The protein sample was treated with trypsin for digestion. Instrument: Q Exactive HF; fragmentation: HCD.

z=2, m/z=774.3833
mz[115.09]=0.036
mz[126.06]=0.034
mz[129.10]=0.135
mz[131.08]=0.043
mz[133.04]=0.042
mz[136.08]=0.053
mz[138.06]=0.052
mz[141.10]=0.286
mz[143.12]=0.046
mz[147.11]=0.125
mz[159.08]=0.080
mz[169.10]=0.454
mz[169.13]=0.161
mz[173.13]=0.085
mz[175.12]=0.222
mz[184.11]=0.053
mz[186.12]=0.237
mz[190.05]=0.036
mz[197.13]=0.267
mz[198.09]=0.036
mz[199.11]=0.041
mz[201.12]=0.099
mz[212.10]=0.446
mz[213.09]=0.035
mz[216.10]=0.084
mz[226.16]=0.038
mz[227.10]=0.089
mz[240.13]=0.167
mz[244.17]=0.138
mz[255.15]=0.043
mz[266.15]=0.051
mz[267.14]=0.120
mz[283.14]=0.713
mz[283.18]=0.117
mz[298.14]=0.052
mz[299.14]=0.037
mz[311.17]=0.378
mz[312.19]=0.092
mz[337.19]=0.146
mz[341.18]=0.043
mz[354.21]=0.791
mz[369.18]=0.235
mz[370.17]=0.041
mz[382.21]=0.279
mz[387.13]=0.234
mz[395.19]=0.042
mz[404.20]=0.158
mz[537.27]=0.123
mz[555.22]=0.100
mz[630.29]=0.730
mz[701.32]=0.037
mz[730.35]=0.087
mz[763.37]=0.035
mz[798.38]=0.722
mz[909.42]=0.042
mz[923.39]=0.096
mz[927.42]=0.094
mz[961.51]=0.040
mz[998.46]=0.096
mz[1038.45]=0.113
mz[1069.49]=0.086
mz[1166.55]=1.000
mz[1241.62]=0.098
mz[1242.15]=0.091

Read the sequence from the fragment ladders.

The precursor is at m/z 774.3833, its charge is 2+, and its neutral mass is 1546.752 Da.

y ladder, starting at 19.018 for water plus a proton, read from the C-terminus:
y1 147.11: +128.09 = K
y2 244.17: +97.06 = P
y3 404.20: +160.03 = C(+57.02)
y5 630.29: +226.09 = a mass that would fit E + P
y7 798.38: +168.09 = a mass that would fit A + P
y8 927.42: +129.04 = E
y9 998.46: +71.04 = A
y10 1069.49: +71.03 = A
y11 1166.55: +97.06 = P
Remaining mass between the last y ion and MH+: 381.21 = residues left unassigned

We read the b series from the N-terminus, starting from a proton (1.007):
b2 169.10: +168.09 = a mass that would fit A + P
b3 283.14: +114.04 = N
b4 382.21: +99.07 = V

Together the steps give <gap 168.09>NVPAAE<gap 168.09><gap 226.09>C(cam)PK, with each open stretch written as its mass.

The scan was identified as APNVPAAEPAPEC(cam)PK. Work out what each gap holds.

- AP: calculated 168.090, observed 168.09
- PA: calculated 168.090, observed 168.09
- PE: calculated 226.095, observed 226.09
Total: 1546.745 Da calculated, 1546.752 Da from the precursor.

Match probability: 99%
Interpreted peaks: 147.11 is y1 | 244.17 is y2 | 404.20 is y3 | 630.29 is y5 | 798.38 is y7 | 927.42 is y8 | 998.46 is y9 | 1069.49 is y10 | 1166.55 is y11 | 169.10 is b2 | 283.14 is b3 | 382.21 is b4 | 129.10 is y1-H2O | 226.16 is y2-H2O | 909.42 is y8-H2O | 730.35 is y14-NH3 2+ | 141.10 is a2 | 255.15 is a3 | 354.21 is a4 | 169.13 is int. VP-CO | 184.11 is int. PN-CO | 197.13 is int. VP | 199.11 is int. EP-CO | 212.10 is int. PN | 227.10 is int. EP | 240.13 is int. PAA | 266.15 is int. PAP | 298.14 is int. AEP | 311.17 is int. PNV | 369.18 is int. PAAE | 387.13 is int. PEC(cam) | 395.19 is int. EPAP | 537.27 is int. PAAEPA | 555.22 is int. PAPEC(cam) | 133.04 is imm(C(cam))